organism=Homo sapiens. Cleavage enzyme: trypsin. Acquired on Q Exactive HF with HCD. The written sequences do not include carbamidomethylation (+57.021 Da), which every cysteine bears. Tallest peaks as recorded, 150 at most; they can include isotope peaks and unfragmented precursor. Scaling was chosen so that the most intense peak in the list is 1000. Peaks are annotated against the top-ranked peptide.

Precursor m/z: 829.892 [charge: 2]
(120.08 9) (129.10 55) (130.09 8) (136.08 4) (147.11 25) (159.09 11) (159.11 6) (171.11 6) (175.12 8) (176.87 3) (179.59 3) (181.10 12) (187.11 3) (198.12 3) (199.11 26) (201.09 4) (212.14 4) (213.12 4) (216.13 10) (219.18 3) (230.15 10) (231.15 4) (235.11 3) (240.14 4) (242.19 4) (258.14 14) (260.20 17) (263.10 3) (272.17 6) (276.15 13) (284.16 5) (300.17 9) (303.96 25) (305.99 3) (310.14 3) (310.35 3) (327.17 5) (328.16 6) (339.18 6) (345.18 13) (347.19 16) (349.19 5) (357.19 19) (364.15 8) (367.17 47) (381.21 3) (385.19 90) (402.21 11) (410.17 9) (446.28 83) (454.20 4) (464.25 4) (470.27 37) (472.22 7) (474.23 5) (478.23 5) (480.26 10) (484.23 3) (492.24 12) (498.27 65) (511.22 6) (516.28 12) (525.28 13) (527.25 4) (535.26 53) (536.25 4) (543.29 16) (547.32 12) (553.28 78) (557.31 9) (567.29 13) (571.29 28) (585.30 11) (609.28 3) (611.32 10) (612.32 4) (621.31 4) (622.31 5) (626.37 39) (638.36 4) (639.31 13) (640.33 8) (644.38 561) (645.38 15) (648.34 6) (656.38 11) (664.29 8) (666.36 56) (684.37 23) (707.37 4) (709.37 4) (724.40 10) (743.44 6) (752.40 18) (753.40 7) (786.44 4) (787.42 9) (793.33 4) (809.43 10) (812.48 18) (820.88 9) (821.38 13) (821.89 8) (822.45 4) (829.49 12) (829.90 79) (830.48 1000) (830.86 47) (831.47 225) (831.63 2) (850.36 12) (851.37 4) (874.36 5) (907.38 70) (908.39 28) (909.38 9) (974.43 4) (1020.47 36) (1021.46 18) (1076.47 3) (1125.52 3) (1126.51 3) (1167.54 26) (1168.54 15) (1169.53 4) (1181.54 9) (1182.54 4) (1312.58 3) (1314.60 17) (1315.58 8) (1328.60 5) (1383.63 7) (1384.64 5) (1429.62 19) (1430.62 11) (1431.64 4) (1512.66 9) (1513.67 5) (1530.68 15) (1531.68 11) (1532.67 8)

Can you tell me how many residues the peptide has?
Residues: 15.

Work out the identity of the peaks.
829.90	prec++
907.38	y9
129.10	y1-H2O
1020.47	y10
908.39	y9 M+1
1167.54	y11
147.11	y1
1429.62	y13
752.40	b6
1021.46	y10 M+1
1314.60	y12
347.19	y3
1168.54	y11 M+1
1530.68	y14
258.14	y2-H2O
345.18	b3
276.15	y2
821.38	prec-NH3++
639.31	b5
492.24	b4
850.36	y8
1430.62	y13 M+1
1531.68	y14 M+1
809.43	b7
230.15	b2
724.40	a6
820.88	prec-H2O++
1181.54	b11
120.08	immonium F
410.17	internal-DFF
1512.66	b14
130.09	y1-NH3
664.29	y6
364.15	internal-TDF
1532.67	y14 M+2
821.89	prec-NH3++ M+1
1383.63	b13
753.40	b6 M+1
511.22	internal-TDFF
327.17	b3-H2O
1513.67	b14 M+1
478.23	y4
474.23	b4-H2O
1384.64	b13 M+1
1169.53	y11 M+2
1182.54	b11 M+1
464.25	a4
621.31	b5-H2O
851.37	y8 M+1
213.12	b2-NH3
793.33	y7
212.14	b2-H2O
1312.58	b12

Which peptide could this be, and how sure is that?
{"KTDFFIGGEEGMAEK": "firm"}

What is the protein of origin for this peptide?
Nuclear migration protein nudC (NUDC, Q9Y266), residues 39 to 53.

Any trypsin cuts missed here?
1; cleavage was missed after K1.

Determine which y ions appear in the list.
y1, y2, y3, y4, y6, y7, y8, y9, y10, y11, y12, y13 and y14.